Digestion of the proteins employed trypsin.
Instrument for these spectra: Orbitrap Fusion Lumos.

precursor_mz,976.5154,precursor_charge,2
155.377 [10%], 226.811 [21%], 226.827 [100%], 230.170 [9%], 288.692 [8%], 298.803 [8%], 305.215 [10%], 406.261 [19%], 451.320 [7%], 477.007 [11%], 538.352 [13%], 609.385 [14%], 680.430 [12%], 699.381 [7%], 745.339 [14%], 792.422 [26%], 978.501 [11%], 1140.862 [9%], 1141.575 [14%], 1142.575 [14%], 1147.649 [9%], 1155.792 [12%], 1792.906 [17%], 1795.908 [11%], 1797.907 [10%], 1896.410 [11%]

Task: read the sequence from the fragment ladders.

Since the precursor at m/z 976.5154 has charge 2+, its neutral mass is 1951.016 Da.

y ions in order from the C-terminus, measured from water plus a proton (19.018):
y1 451.320: +432.302 = K(+304.21)
y2 538.352: +87.032 = S
y3 609.385: +71.033 = A
y4 680.430: +71.045 = A
The whole peptide (MH+) lies 1271.59 above the last y ion, matching a gap, not read here

b ladder from the N-terminus, baseline proton = 1.007:
b1 406.261: +405.254 = T with the terminal +304.21
b? 792.422: +386.161 = a gap, not read here
b? 978.501: +186.079 = W
b? 1141.575: +163.074 = Y

Across the two ladders, b 1141.575 to the complement of y 680.430: 131.03 = M

That gives [TMTpro]-T(386.161 Da)WYMAASK[TMTpro]; these steps do not settle the rest.

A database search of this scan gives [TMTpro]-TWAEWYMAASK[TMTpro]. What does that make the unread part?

- WAE: calculated 386.159, observed 386.161
Its calculated mass is 1951.016 Da, and the precursor gives 1951.016.

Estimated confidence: 0.99
Annotated peaks: cleaved tag 305.215; b1 406.261; y1 451.320; y2 538.352; y3 609.385; y4 680.430; b4 792.422; b5 978.501; b6 1141.575; b6 isotope 1142.575